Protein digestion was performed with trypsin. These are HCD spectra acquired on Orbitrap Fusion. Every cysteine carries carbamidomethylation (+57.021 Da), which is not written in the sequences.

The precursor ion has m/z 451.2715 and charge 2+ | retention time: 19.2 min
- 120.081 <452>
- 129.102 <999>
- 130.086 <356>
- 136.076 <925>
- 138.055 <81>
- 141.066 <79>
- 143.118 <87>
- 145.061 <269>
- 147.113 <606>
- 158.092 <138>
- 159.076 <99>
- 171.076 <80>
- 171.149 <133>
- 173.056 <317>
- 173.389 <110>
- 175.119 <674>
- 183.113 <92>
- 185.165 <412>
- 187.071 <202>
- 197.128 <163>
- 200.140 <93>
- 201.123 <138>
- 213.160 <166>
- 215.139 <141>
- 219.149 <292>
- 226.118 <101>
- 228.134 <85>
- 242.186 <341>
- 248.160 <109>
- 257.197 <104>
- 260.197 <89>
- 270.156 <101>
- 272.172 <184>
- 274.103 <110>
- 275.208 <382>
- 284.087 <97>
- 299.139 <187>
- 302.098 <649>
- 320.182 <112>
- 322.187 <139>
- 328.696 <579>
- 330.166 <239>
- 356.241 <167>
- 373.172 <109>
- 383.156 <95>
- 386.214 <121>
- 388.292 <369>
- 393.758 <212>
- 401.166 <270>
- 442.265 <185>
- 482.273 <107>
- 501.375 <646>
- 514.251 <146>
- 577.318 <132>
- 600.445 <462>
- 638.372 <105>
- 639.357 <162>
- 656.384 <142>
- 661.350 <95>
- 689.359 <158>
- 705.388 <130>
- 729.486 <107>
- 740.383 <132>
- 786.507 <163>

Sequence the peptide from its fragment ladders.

Precursor m/z 451.2715, charge 2+, neutral mass 900.528 Da.

y series, C-terminal residue first, counted from water plus a proton (19.018):
y1 147.113: +128.095 = K
y2 275.208: +128.095 = K
y3 388.292: +113.084 = L/I
y4 501.375: +113.083 = L/I
y5 600.445: +99.070 = V
y6 729.486: +129.041 = E
y7 786.507: +57.021 = G
What remains between the final y ion and the whole peptide (MH+)? 115.03 = D

b ions read from the N-terminal end; the starting point is a proton (1.007):
b2 173.056: +172.049 = a gap (could be D + G, in either order)
b3 302.098: +129.042 = E
b4 401.166: +99.068 = V
b5 514.251: +113.085 = L/I
Gap between the last b ion and the whole peptide (MH+, less water): 369.27 = a stretch that the mass alone does not identify

The assignment is DGEVILKK, and calculation gives its mass as 900.528 Da. These steps cannot tell L from I.

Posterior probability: 0.99
Explained peaks: y1-H2O at 129.10, y1-NH3 at 130.09, a2 at 145.06, y1 at 147.11, b2 at 173.06, y2-H2O at 257.20, a3 at 274.10, y2 at 275.21, b3-H2O at 284.09, b3 at 302.10, y6-H2O²⁺ at 356.24, a4 at 373.17, b4-H2O at 383.16, y3 at 388.29, y7²⁺ at 393.76, b4 at 401.17, precursor-H2O²⁺ at 442.27, y4 at 501.38, b5 at 514.25, y5 at 600.45, y6 at 729.49, y7 at 786.51